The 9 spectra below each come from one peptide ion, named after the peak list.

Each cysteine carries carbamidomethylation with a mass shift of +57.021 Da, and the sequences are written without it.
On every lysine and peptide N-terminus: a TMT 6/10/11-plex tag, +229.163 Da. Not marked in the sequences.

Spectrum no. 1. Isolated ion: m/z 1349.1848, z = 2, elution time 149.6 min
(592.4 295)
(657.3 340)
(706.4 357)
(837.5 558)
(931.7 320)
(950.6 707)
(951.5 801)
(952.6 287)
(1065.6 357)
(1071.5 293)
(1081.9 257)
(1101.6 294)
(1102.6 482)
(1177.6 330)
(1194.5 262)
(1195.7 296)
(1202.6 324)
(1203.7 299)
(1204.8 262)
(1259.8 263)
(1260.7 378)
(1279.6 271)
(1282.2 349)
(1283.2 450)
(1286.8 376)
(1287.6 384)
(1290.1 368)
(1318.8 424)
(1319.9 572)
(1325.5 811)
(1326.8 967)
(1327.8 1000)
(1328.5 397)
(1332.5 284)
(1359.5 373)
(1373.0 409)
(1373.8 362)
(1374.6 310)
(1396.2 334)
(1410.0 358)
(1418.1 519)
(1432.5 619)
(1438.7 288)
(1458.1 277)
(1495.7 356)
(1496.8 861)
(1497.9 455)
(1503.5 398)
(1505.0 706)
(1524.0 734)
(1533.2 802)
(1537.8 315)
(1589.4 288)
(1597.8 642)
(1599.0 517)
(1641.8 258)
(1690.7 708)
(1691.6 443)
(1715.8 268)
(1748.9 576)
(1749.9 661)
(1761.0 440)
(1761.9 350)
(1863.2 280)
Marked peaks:
y3	592.4
y4	706.4
y5	837.5
y6	950.6
y7	1065.6
y8	1194.5
y9	1325.5
y10	1438.7
y11	1495.7
b7	1101.6
b8	1202.6
b9	1259.8
b8 13C	1203.7
Candidates: {"ITPFSYYTGIMEDIMNSEK": 0.99}

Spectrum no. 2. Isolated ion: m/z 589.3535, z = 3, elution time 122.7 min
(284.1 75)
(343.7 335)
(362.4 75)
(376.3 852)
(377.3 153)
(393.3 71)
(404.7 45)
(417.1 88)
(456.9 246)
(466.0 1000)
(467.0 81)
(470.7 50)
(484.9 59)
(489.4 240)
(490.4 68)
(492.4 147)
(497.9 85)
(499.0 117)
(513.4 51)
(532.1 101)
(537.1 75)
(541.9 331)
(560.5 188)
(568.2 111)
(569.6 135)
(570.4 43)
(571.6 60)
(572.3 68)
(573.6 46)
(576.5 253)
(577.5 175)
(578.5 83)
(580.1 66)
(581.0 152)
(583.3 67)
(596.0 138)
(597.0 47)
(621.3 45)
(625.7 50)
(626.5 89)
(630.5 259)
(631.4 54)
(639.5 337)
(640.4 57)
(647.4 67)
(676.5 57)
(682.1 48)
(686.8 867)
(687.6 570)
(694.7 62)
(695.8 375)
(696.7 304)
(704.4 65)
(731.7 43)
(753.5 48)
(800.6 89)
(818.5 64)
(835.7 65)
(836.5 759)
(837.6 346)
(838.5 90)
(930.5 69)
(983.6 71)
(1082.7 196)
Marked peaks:
y1	376.3
y2	489.4
y3	576.5
y4	647.4
y5	704.4
y7	930.5
y7++	466.0
b4	626.5
b6	836.5
b8++	532.1
b9++	560.5
b10++	596.0
b11++	639.5
b12++	695.8
y7-H2O++	456.9
y8-H2O++	513.4
b6-H2O	818.5
b11-H2O++ or y4-NH3	630.5
y1 13C	377.3
y2 13C	490.4
b6 13C	837.6
Candidates: {"LPEGPLPEGASLK": 0.99}

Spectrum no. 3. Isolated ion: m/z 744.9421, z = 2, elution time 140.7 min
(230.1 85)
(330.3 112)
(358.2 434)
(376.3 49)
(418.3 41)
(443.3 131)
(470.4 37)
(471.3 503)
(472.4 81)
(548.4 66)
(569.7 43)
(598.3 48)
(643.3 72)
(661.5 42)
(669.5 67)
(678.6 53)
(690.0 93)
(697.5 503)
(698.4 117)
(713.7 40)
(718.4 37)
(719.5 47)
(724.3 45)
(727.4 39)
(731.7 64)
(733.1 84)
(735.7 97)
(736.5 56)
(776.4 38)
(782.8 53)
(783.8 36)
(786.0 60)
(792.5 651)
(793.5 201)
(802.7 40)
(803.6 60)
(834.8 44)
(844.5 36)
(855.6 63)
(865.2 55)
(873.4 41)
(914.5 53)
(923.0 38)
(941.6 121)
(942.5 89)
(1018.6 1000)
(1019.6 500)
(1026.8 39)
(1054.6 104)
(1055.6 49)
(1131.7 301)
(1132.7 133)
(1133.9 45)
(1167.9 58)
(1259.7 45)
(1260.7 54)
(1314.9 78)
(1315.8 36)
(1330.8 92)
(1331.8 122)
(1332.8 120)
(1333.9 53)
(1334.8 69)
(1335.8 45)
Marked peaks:
y4	548.4
y6	792.5
y8	1018.6
y9	1131.7
b1	358.2
b2	471.3
b4	697.5
b6	941.6
b7	1054.6
b8	1167.9
b9	1314.9
y3-NH3	418.3
b5-H2O	776.4
a1	330.3
a2	443.3
a4	669.5
p-H2O++	735.7
b2 13C	472.4
b4 13C	698.4
y6 13C	793.5
b6 13C	942.5
y8 13C	1019.6
b7 13C	1055.6
y9 13C	1132.7
b9 13C	1315.8
Candidates: {"QLPEPFILFR": 0.99}

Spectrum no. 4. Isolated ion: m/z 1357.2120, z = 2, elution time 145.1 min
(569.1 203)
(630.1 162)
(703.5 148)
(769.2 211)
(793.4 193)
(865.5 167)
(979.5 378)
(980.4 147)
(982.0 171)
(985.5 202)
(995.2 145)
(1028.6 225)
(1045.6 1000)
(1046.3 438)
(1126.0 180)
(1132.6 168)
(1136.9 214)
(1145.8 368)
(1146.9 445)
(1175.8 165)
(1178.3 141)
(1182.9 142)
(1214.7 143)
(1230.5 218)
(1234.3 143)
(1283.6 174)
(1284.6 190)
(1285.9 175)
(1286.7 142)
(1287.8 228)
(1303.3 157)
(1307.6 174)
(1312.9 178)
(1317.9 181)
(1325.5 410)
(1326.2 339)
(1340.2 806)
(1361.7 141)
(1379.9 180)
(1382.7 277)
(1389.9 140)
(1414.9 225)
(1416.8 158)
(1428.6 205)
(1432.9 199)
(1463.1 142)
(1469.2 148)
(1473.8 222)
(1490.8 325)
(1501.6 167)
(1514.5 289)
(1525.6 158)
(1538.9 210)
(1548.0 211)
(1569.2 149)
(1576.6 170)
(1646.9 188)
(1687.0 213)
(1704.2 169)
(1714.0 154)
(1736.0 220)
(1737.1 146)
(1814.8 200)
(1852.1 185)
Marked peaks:
y4	703.5
y7	1028.6
y8	1175.8
y10	1416.8
y11	1473.8
y19++	1178.3
b5	793.4
b7	979.5
b12	1538.9
b7 13C	980.4
Candidates: {"EAFTDADNFGIQFPLDLDVK": 0.90}

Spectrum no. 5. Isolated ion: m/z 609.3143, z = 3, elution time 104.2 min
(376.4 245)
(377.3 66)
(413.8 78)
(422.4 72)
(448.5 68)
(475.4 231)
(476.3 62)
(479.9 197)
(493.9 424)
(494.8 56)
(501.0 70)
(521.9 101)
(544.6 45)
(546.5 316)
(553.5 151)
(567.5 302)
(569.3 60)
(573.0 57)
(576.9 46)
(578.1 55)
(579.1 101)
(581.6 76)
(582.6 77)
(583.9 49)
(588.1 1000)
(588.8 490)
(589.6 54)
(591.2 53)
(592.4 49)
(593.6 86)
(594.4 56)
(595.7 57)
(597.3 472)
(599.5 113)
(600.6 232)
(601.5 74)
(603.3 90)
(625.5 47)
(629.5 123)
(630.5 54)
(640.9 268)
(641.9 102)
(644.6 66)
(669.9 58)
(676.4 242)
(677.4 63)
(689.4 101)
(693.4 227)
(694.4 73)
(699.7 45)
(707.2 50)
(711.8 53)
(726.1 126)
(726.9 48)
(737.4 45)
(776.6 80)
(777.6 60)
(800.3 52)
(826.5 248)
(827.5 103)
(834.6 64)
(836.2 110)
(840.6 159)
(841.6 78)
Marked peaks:
y1	376.4
y2	475.4
y3	546.5
y4	693.4
y5	840.6
b3	689.4
b4	826.5
b5++	493.9
b6++	567.5
b8++	676.4
b9++	726.1
y1 13C	377.3
y2 13C	476.3
y4 13C	694.4
b4 13C	827.5
y5 13C	841.6
Candidates: {"WICHCFM(+15.99)AVK": 0.99}

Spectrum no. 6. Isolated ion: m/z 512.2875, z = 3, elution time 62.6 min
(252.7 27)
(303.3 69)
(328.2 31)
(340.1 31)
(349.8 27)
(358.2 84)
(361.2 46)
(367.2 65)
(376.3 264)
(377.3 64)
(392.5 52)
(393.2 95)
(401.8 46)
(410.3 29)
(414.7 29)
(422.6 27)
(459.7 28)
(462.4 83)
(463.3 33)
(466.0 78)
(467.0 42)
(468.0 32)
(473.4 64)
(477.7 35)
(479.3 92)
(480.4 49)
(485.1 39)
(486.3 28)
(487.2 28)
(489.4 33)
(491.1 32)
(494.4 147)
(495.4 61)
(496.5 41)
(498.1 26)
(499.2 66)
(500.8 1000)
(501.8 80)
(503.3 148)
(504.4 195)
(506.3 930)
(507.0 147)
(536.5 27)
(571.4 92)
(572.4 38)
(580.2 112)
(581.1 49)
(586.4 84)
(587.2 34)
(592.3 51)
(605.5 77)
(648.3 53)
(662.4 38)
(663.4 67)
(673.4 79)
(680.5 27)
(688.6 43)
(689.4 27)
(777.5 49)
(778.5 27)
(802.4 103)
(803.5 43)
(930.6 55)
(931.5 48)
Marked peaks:
y1	376.3
y2	504.4
y4++	367.2
b2	473.4
b3	586.4
b4	673.4
b5	802.4
b6	930.6
b8++	580.2
b8-H2O++	571.4
y4-H2O++ or y1-H2O	358.2
b5-H2O++ or b5-NH3++	393.2
p-H2O+++	506.3
y1 13C	377.3
b3 13C	587.2
b5 13C	803.5
Candidates: {"DQLSEQTQK": 0.99}

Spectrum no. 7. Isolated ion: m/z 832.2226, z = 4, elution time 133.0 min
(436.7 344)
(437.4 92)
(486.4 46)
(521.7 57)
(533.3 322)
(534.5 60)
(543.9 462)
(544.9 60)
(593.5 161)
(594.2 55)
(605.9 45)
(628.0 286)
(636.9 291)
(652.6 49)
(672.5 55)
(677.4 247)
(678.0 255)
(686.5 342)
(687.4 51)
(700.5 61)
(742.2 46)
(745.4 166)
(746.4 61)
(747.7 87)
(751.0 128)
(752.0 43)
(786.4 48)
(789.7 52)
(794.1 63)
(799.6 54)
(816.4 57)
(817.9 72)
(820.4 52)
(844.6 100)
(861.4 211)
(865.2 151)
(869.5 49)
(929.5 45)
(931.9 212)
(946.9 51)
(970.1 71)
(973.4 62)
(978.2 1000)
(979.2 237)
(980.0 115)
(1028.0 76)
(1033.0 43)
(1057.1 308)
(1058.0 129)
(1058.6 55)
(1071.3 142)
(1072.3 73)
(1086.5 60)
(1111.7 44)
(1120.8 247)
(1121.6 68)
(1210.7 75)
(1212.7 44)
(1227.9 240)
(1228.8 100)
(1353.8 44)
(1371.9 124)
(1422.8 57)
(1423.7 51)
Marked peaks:
y4	533.3
y6	745.4
y7	844.6
y8	973.4
y11++	751.0
y13++	865.2
y14++	929.5
y15++	978.2
y17++	1071.3
y20++	1227.9
b2	700.5
b4++	436.7
b5++	486.4
b7++	593.5
b8++	636.9
b9	1371.9
b9++	686.5
b11++	799.6
b18+++	861.4
b20+++	931.9
b9-H2O	1353.8
a2	672.5
b6++ or y9++	543.9
y18+++ or b15+++	747.7
y18++ or b15++	1120.8
y4 13C	534.5
y6 13C	746.4
Candidates: {"IKGDVDVSVPEVEGKLEVPDMNIR": 0.99}

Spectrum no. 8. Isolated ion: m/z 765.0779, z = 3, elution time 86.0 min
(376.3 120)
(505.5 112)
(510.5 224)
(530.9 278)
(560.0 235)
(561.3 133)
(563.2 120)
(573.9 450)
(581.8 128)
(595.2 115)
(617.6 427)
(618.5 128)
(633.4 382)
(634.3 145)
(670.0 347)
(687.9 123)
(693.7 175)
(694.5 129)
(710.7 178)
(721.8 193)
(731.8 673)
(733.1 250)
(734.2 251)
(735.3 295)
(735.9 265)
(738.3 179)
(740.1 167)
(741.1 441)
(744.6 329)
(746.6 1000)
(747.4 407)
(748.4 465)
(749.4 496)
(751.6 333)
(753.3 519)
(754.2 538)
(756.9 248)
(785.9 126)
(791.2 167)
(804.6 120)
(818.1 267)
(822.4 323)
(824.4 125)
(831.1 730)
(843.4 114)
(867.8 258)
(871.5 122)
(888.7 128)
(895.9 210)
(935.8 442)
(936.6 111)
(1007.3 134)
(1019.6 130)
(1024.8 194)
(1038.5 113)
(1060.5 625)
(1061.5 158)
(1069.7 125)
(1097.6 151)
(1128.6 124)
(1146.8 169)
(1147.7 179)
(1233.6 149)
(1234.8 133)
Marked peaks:
y1	376.3
y3	633.4
y4	748.4
y7	1060.5
y7++	530.9
y8	1147.7
y11++	744.6
b4	749.4
b8	1146.8
b8++	573.9
b9	1233.6
b9++	617.6
b13++	831.1
b8-H2O	1128.6
y2 or a2	505.5
y3 13C	634.3
y7 13C	1061.5
b9 13C	1234.8
Candidates: {"RFSEGVLQSPSQDQEK": 0.99}

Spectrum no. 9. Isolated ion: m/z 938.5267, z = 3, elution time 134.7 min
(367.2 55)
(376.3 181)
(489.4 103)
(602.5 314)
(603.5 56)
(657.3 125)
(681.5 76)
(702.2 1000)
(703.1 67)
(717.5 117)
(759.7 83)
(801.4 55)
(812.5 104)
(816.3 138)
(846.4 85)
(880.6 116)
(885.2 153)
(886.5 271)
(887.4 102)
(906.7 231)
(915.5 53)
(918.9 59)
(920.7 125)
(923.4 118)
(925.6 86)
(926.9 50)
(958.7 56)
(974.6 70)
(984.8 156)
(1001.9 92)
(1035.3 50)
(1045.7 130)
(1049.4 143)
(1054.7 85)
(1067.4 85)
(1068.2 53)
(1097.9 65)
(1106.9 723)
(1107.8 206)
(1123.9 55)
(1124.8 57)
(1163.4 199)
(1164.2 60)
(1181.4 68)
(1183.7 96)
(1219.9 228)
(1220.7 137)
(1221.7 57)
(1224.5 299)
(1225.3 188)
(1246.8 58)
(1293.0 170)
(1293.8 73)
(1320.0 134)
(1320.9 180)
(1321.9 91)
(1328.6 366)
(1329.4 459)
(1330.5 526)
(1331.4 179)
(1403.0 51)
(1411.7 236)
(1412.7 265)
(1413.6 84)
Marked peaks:
y1	376.3
y2	489.4
y3	602.5
y4	717.5
y5	846.4
y6	974.6
y7	1045.7
y8	1403.0
y8++	702.2
y9++	759.7
y10++	816.3
y11++	880.6
y13++	1001.9
y14++	1067.4
y15++	1123.9
y17++	1224.5
b1	367.2
b4	681.5
b5	812.5
b6	925.6
b7	1054.7
b8	1183.7
b10	1411.7
b11++	885.2
b12++	920.7
b13++	984.8
b14++	1049.4
b15++	1106.9
b16++	1163.4
b17++	1219.9
y3 13C	603.5
Candidates: {"HSNLMLEELDKAQEDILK": 0.99}

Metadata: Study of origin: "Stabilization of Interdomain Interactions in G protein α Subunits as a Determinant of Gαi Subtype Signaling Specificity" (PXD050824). The specimen is from Homo sapiens. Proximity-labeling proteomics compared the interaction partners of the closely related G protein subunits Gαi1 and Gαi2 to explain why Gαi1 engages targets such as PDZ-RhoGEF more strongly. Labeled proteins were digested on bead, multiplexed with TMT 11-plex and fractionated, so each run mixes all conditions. The digestion used trypsin. Tandem mass spectra were obtained on Orbitrap Fusion by means of CID fragmentation. Low-resolution MS/MS; allow 0.5 m/z on fragment masses.